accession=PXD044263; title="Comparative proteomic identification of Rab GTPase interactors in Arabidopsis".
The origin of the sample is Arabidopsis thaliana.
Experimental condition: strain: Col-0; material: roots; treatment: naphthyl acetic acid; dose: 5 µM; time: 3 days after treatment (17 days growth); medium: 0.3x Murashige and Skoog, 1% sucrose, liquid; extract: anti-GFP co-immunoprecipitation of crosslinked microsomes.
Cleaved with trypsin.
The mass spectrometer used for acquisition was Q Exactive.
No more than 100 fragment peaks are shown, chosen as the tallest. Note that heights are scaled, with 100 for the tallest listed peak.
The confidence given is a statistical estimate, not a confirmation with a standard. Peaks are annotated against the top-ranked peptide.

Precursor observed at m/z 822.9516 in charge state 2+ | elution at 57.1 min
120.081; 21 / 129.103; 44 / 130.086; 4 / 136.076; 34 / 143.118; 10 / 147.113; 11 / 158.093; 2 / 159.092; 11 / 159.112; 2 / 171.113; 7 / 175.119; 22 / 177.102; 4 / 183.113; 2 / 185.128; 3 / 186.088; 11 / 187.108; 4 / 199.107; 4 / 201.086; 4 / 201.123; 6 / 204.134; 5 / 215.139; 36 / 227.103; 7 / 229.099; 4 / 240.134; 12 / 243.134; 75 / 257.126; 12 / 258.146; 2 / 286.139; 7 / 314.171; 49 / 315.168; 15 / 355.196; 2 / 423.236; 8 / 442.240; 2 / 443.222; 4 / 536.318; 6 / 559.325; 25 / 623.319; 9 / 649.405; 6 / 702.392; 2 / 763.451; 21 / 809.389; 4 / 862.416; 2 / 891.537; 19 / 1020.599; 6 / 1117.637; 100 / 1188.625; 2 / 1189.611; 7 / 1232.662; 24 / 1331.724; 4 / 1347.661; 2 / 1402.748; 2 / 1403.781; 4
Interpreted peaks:
* 175.12 = y1 +R
* 423.24 = y3 +TF
* 536.32 = y4 +I
* 649.41 = y5 +L
* 763.45 = y6 +N
* 891.54 = y7 +K
* 1117.64 = y9 +PE
* 559.33 = y9^2
* 1232.66 = y10 +D
* 1331.72 = y11 +V
* 243.13 = b2 +IE
* 314.17 = b3 +A
* 158.09 = y1-17
* 215.14 = a2
* 143.12 = int. AV-28
* 171.11 = int. AV
* 199.11 = int. PE-28
* 201.09 = int. EA
* 227.10 = int. PE
* 240.13 = int. EK-18
* 258.15 = int. EK
* 286.14 = int. AVD
* 355.20 = int. PEK
* 120.08 = imm(F)
Ranked matches:
  IEAVDPEKNLITFR (0.99)
Monoisotopic mass: 1643.8883 Da
Precursor mass error: +0.2 ppm
Intensity explained: 68%
Bonds covered: 10 of 13
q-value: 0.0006
Measured neutral mass: 1643.889 Da
Order not fixed by the main ion series: I1-E2, P6-E7, T12-F13